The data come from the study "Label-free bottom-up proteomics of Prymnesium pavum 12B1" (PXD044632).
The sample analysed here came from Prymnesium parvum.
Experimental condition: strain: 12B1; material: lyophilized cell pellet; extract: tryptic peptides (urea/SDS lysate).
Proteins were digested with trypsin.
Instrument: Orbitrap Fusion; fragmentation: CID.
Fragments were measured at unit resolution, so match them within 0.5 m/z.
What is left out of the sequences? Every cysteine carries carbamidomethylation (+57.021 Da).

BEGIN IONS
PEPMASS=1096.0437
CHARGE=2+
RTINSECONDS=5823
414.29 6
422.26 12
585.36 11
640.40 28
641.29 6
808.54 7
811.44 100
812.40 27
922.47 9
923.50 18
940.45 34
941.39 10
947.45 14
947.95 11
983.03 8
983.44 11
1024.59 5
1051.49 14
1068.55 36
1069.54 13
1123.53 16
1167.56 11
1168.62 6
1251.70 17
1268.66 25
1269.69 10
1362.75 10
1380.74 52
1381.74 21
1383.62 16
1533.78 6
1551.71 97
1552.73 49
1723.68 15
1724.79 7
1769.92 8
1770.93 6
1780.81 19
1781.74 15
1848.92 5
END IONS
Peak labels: {"y3": 422.26, "y4": 585.36, "b7": 640.40, "b7 isotope": 641.29, "b9": 808.54, "y6": 811.44, "y6 isotope": 812.40, "y7-H2O": 922.47, "b10": 923.50, "y7": 940.45, "y7 isotope": 941.39, "y17^2+": 947.45, "y18^2+": 983.44, "b11": 1024.59, "y8-NH3": 1051.49, "y8": 1068.55, "y8 isotope": 1069.54, "b12": 1123.53, "y9": 1167.56, "y9 isotope": 1168.62, "b13": 1251.70, "y10": 1268.66, "y10 isotope": 1269.69, "b14-H2O": 1362.75, "b14": 1380.74, "b14 isotope": 1381.74, "y11": 1383.62, "y13-H2O": 1533.78, "y13": 1551.71, "y13 isotope": 1552.73, "y15": 1723.68, "y15 isotope": 1724.79, "b17": 1769.92, "b17 isotope": 1770.93, "y16": 1780.81, "y16 isotope": 1781.74}
Candidate: LLALGGDPADTVQEPEYFQK 0.99
Modified residues: none
Calculated monoisotopic mass: 2190.0845 Da
Matched intensity: 96%
From protein: Proteasome subunit beta (AB1Y20_004132, A0AB34J702)
Order not shown by the fragments: G6-D7, P8-A9, P15-E16, F18-K20